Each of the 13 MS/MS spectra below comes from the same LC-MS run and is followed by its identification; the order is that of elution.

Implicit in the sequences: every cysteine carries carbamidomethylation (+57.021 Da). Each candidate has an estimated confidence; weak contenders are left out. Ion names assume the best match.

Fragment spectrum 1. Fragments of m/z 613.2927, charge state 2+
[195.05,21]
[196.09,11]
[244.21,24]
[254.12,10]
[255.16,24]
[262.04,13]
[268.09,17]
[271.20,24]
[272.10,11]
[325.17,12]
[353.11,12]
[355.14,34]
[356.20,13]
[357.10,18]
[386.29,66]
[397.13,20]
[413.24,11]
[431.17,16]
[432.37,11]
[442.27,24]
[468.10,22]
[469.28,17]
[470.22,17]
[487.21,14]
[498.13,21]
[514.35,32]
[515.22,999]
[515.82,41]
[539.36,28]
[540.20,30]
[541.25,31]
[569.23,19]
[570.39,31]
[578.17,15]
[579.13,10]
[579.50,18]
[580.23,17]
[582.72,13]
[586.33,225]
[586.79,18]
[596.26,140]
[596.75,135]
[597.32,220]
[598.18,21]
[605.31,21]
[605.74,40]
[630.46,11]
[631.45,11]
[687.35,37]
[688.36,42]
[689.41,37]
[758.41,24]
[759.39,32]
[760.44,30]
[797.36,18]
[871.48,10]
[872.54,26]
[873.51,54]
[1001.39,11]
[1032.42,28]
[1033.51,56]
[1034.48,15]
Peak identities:
b2: 195.05
b3: 355.14
b4: 468.10
b5: 539.36
b6: 596.26
y8: 687.35
y9: 758.41
b12-H2O: 1033.51
Sequence: GHCLAGGAAGAQR 90%
Mods: only the fixed ones | Elemental formula: C48H80N20O16S | Theoretical neutral mass: 1224.5782 Da

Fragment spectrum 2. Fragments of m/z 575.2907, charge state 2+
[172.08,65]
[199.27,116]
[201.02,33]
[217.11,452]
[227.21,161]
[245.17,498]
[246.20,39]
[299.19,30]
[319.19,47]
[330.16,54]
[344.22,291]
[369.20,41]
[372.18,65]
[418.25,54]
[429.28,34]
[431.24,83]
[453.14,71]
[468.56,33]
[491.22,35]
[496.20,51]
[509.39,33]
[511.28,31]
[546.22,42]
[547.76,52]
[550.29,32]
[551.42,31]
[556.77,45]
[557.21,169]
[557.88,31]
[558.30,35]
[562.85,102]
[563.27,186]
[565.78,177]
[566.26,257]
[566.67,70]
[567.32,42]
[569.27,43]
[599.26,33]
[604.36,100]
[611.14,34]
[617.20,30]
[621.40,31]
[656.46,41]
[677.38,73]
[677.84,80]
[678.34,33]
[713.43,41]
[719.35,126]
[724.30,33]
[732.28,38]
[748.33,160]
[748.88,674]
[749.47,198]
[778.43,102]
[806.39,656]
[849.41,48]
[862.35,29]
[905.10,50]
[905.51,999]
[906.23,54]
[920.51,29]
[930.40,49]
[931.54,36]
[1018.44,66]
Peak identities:
a2: 217.11
b2-H2O: 227.21
b2: 245.17
y3: 319.19
b3: 344.22
y4: 418.25
b4: 431.24
b5: 546.22
prec-H2O++: 566.26
b6-H2O: 599.26
y6: 604.36
y7: 719.35
b7: 732.28
y8: 806.39
y9: 905.51
Sequence: MLVSDADVTAK 99%
Mods: none | Elemental formula: C48H84N12O18S | Theoretical neutral mass: 1148.5747 Da

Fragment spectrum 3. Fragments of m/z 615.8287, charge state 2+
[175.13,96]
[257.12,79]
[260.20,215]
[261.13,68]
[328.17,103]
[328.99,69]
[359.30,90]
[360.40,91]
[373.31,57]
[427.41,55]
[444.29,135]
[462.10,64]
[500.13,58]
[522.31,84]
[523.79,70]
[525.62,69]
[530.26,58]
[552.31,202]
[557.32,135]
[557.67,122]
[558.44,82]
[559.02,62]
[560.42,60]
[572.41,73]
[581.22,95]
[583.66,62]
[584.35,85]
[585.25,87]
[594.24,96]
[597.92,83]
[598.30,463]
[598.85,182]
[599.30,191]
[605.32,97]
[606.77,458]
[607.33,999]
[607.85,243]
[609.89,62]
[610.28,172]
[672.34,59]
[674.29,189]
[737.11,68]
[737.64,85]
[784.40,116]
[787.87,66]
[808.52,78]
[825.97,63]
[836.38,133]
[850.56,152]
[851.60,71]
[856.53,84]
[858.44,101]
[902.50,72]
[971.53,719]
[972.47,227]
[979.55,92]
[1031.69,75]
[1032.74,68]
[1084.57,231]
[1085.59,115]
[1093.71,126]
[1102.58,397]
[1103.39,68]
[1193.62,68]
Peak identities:
y2: 260.20
y3: 373.31
y4-NH3: 427.41
y4 or b4: 444.29
y5: 557.32
prec-H2O++: 607.33
y6: 672.34
b6: 674.29
b8: 858.44
y8: 902.50
b9: 971.53
b9 13C: 972.47
y9: 1031.69
b10: 1084.57
y10: 1102.58
y10 13C: 1103.39
Sequence: KAEDDDLALIK 99%
Mods: none | Elemental formula: C53H91N13O20 | Theoretical neutral mass: 1229.6503 Da

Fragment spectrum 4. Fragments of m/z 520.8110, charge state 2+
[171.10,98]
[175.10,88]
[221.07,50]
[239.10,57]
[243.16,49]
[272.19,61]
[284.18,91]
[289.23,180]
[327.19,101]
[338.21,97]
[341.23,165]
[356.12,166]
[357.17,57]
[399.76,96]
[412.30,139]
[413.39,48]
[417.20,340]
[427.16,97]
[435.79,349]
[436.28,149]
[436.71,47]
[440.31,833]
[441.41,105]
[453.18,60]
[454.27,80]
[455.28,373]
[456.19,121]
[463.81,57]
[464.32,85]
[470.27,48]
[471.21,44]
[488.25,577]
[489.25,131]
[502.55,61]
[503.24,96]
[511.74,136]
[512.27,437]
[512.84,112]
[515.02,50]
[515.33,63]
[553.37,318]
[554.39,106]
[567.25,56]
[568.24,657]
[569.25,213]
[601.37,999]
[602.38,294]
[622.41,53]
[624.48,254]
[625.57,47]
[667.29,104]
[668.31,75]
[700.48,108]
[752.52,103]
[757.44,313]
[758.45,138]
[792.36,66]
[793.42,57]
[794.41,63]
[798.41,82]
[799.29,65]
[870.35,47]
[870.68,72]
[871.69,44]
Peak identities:
b2: 171.10
y1: 175.10
y2-NH3: 272.19
b3: 284.18
y2: 289.23
b4: 341.23
a5: 412.30
y3: 417.20
y8++: 435.79
b5: 440.31
b5 13C: 441.41
y4-H2O: 470.27
y4: 488.25
y4 13C: 489.25
prec-H2O++: 511.74
b6: 553.37
b6 13C: 554.39
y5: 601.37
y5 13C: 602.38
b7: 624.48
b7 13C: 625.57
y6: 700.48
b8: 752.52
y7: 757.44
y7 13C: 758.45
Sequence: VALGVIAQNR 99%
Mods: none | Elemental formula: C45H81N15O13 | Theoretical neutral mass: 1039.6138 Da

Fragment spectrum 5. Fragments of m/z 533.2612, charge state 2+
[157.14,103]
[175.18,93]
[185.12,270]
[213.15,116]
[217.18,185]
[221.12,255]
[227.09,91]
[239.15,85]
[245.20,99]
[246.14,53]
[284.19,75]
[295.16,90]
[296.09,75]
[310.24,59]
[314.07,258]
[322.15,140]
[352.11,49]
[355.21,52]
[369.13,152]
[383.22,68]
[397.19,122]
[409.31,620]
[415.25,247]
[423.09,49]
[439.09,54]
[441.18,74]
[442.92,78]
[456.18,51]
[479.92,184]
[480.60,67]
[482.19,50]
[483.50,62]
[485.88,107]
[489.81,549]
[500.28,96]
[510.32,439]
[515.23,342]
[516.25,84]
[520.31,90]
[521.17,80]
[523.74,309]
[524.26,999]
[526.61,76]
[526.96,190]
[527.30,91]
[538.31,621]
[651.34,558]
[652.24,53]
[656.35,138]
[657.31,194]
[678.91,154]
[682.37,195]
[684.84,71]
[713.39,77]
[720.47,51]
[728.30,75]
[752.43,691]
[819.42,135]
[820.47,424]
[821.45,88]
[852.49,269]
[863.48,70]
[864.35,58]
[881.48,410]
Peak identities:
a2 or y1-H2O: 157.14
y1: 175.18
b2: 185.12
b3: 314.07
y2: 322.15
b4-H2O: 397.19
y3: 409.31
b4: 415.25
y7++: 441.18
y8++: 489.81
a5: 500.28
b5-H2O: 510.32
y4-H2O: 520.31
prec-H2O++: 524.26
y4: 538.31
y5: 651.34
y5 13C: 652.24
b6: 657.31
y6: 752.43
y7: 881.48
Sequence: SPETLESFR 99%
Mods: none | Elemental formula: C46H72N12O17 | Theoretical neutral mass: 1064.5138 Da

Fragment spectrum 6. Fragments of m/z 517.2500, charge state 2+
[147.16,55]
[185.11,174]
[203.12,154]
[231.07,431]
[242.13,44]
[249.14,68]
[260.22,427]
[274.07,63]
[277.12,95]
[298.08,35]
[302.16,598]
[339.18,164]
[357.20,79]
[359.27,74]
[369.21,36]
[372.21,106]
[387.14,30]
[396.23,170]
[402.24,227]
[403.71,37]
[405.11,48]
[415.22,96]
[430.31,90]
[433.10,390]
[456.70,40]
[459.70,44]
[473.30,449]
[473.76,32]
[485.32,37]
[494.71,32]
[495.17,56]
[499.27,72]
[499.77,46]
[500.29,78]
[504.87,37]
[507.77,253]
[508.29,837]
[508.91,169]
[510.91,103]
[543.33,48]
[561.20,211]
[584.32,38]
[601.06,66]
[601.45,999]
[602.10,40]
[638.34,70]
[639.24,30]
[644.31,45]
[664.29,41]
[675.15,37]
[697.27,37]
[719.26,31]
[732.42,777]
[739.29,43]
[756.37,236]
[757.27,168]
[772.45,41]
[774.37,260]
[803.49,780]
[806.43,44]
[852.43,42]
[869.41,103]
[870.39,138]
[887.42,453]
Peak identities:
y1: 147.16
a2: 203.12
b2: 231.07
y2-H2O: 242.13
y2: 260.22
a3: 274.07
b3: 302.16
y3: 359.27
y7++: 402.24
b4-H2O: 415.22
b4: 433.10
y4: 473.30
prec-H2O++: 508.29
b5: 561.20
y5-NH3: 584.32
y5: 601.45
y6: 732.42
b7-H2O: 756.37
b7: 774.37
y7: 803.49
b8-H2O: 869.41
b8-NH3: 870.39
b8: 887.42
Sequence: DDAMQNVLK 99%
Mods: none | Elemental formula: C42H72N12O16S | Theoretical neutral mass: 1032.4910 Da

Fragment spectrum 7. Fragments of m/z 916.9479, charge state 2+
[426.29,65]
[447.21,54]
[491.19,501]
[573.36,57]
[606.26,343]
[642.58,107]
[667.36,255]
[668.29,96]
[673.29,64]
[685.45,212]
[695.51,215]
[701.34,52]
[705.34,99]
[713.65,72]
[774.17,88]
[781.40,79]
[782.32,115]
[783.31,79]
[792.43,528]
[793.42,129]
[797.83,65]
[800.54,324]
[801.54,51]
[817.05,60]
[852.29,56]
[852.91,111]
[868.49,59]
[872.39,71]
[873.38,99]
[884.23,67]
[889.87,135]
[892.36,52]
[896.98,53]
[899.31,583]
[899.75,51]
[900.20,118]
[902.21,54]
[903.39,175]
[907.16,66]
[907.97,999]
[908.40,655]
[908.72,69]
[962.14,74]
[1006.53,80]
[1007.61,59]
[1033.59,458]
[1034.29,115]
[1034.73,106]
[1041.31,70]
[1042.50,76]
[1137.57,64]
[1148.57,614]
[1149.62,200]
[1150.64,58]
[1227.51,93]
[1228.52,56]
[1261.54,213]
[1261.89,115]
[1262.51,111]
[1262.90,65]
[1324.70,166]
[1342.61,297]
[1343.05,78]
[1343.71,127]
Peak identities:
b5-H2O: 426.29
y5: 491.19
y6: 606.26
b7-H2O: 667.36
b7: 685.45
y13++: 695.51
y7: 705.34
y15++: 781.40
b8-H2O: 782.32
y8: 792.43
y8 13C: 793.42
b8: 800.54
b8 13C: 801.54
y16++: 817.05
y17++: 852.91
y9-NH3: 903.39
prec-H2O++: 907.97
y10: 1033.59
y11: 1148.57
y11 13C: 1149.62
b12: 1227.51
b12 13C: 1228.52
y12: 1261.54
b13-H2O: 1324.70
b13: 1342.61
Sequence: EAAGDKLDLQSVDTASGR 99%
Mods: none | Elemental formula: C74H125N23O31 | Theoretical neutral mass: 1831.8912 Da

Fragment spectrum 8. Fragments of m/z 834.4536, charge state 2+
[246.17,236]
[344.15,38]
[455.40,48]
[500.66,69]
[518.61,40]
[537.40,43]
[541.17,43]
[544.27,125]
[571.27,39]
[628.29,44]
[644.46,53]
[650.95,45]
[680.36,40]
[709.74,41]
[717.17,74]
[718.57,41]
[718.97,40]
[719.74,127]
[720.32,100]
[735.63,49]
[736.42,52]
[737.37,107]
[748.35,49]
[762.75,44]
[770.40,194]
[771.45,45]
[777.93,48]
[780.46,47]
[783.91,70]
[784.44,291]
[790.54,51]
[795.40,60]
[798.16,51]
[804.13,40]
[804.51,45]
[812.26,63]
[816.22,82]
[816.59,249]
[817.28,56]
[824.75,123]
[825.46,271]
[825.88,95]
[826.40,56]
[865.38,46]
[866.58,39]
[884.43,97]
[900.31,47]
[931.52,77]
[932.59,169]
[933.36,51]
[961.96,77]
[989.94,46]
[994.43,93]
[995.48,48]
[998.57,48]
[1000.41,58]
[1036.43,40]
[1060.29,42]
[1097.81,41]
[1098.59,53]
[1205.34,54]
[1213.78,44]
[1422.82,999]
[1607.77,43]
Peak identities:
y2: 246.17
y3-NH3: 344.15
y5: 571.27
y7: 784.44
prec-H2O++: 825.46
b8: 884.43
y10-NH3: 1098.59
b13: 1422.82
Sequence: VQVLLDTDGRPLDAR 90%
Mods: none | Elemental formula: C71H122N22O24 | Theoretical neutral mass: 1666.9002 Da

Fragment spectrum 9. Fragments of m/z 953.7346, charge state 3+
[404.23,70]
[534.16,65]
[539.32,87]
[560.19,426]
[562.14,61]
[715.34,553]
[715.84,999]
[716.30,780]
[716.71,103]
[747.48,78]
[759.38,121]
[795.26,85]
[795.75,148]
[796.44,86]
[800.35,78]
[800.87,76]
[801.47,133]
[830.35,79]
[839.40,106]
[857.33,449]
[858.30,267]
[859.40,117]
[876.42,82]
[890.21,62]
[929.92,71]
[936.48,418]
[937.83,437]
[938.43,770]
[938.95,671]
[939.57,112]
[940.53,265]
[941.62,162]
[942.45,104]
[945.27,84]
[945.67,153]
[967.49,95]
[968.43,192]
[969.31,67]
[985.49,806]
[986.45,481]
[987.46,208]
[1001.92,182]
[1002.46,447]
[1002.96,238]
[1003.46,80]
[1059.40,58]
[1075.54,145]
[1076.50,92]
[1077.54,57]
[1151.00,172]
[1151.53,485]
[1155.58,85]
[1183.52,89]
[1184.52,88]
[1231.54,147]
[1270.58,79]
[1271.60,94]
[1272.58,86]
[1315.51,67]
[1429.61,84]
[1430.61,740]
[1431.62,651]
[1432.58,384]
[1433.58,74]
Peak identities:
y3: 404.23
b5: 560.19
y12++: 715.34
y6: 747.48
y13++: 795.75
b8: 857.33
b8 13C: 858.30
y16++: 937.83
b9-H2O: 967.49
b9: 985.49
b9 13C: 986.45
y17++: 1001.92
y9: 1075.54
y9 13C: 1076.50
y20++: 1151.00
b11: 1183.52
b12: 1270.58
y11-NH3: 1315.51
y12: 1429.61
b13: 1430.61
b13 13C: 1431.62
Sequence: ACPACPSLQPTSCPPCPACTLECPK 90%
Mods: only the fixed ones | Elemental formula: C116H187N33O39S6 | Theoretical neutral mass: 2858.1988 Da

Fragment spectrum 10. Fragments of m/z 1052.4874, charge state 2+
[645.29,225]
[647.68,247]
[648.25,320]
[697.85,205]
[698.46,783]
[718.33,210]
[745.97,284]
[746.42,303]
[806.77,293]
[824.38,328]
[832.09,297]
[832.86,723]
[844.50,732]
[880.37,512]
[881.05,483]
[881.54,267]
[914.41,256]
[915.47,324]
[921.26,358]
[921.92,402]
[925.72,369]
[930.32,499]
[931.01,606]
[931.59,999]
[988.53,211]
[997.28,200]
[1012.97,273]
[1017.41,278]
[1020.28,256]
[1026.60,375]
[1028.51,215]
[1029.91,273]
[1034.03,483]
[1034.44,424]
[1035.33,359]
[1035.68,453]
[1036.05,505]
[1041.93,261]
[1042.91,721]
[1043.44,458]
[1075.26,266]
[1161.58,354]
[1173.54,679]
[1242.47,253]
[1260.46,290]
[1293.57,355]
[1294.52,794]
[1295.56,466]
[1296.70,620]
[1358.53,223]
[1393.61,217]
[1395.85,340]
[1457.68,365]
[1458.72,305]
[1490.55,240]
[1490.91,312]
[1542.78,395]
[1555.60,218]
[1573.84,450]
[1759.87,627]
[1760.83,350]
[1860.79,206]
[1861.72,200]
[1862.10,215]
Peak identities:
y7: 844.50
b9-NH3: 914.41
y8: 915.47
b9: 931.59
prec-H2O++: 1043.44
y10: 1173.54
b12-H2O: 1242.47
b12: 1260.46
y14: 1573.84
Sequence: SSQVEGPFVEEAPSELQDR 90%
Mods: none | Elemental formula: C89H138N24O35 | Theoretical neutral mass: 2102.9756 Da

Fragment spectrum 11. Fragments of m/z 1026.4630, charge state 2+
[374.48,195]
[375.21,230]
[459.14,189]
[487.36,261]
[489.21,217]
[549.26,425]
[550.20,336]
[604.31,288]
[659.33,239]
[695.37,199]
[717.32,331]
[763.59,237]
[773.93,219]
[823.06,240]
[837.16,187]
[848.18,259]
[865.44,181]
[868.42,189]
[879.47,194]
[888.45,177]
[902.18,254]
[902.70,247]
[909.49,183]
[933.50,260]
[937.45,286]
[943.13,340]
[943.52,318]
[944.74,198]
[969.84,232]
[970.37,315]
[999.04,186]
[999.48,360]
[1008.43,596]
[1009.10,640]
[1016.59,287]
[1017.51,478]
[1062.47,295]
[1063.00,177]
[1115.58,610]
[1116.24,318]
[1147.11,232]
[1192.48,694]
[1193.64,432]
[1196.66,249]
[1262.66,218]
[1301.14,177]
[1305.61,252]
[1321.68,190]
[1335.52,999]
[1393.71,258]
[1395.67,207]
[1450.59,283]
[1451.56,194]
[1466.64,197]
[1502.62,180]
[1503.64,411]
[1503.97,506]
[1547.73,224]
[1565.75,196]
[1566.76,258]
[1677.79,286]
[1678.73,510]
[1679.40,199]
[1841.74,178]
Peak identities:
y3: 375.21
b4: 487.36
y12-H2O++: 659.33
b6: 717.32
a8: 909.49
b8: 937.45
y17++: 970.37
y9: 1016.59
prec-H2O++: 1017.51
y10: 1115.58
b11-H2O: 1262.66
y12: 1335.52
y13: 1450.59
y13 13C: 1451.56
y14-H2O: 1547.73
y14: 1565.75
b15: 1677.79
y15: 1678.73
y16: 1841.74
Sequence: LPYIDDGYVDENAPDPMK 99%
Mods: none | Elemental formula: C91H134N20O32S | Theoretical neutral mass: 2050.9194 Da

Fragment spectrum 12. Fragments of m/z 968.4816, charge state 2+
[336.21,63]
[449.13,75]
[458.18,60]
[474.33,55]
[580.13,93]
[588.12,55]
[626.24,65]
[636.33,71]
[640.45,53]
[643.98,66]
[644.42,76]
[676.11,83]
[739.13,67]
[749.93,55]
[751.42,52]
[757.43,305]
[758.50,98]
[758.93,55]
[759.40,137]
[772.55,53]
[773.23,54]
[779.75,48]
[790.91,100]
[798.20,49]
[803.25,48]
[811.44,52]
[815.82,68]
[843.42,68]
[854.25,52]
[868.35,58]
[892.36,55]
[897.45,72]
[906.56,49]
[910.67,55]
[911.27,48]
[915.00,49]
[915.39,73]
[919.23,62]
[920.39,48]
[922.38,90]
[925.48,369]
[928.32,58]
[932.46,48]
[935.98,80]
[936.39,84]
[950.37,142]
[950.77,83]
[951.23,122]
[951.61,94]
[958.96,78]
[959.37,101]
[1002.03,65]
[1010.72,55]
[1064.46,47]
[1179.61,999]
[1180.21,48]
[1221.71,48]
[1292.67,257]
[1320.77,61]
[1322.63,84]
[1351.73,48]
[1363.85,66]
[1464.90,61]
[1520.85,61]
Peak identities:
b7-H2O: 626.24
b7: 644.42
b8: 757.43
b8 13C: 758.50
prec-H2O++: 959.37
y10-H2O: 1064.46
y11: 1179.61
y12: 1292.67
y13: 1363.85
y14: 1464.90
Sequence: ADDAVTALPLYTSAVEGSR 90%
Mods: none | Elemental formula: C83H134N22O31 | Theoretical neutral mass: 1934.9585 Da

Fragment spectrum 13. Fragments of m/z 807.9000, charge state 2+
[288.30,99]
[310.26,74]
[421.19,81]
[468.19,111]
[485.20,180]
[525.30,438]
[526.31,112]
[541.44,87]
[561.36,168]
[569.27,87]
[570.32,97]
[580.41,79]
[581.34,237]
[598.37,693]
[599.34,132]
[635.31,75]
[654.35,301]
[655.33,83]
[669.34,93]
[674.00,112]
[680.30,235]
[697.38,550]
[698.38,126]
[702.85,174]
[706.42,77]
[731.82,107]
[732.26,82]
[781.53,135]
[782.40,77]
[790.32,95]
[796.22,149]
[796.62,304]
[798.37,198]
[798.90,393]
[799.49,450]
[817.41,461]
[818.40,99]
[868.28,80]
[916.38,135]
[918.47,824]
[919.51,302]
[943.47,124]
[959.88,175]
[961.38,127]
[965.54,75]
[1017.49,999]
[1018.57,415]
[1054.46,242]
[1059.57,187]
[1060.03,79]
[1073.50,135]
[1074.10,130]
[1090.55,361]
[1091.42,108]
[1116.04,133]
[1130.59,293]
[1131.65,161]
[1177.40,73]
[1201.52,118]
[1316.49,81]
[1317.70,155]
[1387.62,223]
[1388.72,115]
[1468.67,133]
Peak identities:
y2: 310.26
y3-NH3: 421.19
b5-NH3: 468.19
b5: 485.20
y4: 525.30
y4 13C: 526.31
a6: 570.32
b6-H2O: 580.41
b6-NH3: 581.34
b6: 598.37
b6 13C: 599.34
y5: 654.35
y5 13C: 655.33
b7-NH3: 680.30
b7: 697.38
b7 13C: 698.38
b8-NH3: 781.53
b8-NH3 13C: 782.40
b8: 798.37
prec-H2O++: 798.90
y6: 817.41
y6 13C: 818.40
y7: 918.47
y7 13C: 919.51
b9-H2O: 943.47
b9: 961.38
y8: 1017.49
y8 13C: 1018.57
b10-NH3: 1073.50
b10: 1090.55
b10 13C: 1091.42
y9: 1130.59
y9 13C: 1131.65
b11: 1177.40
y10: 1201.52
y12: 1387.62
y12 13C: 1388.72
b13: 1468.67
Sequence: NLADAIVTYESQYK 99%
Mods: none | Elemental formula: C72H111N17O25 | Theoretical neutral mass: 1613.7937 Da

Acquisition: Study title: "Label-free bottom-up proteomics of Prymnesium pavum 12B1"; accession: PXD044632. organism=Prymnesium parvum. Sample conditions: strain: 12B1; material: lyophilized cell pellet; extract: tryptic peptides (urea/SDS lysate). Proteolytic enzyme: trypsin. Fragmentation by CID; spectra measured on Orbitrap Fusion. Low-resolution MS/MS; allow 0.5 m/z on fragment masses.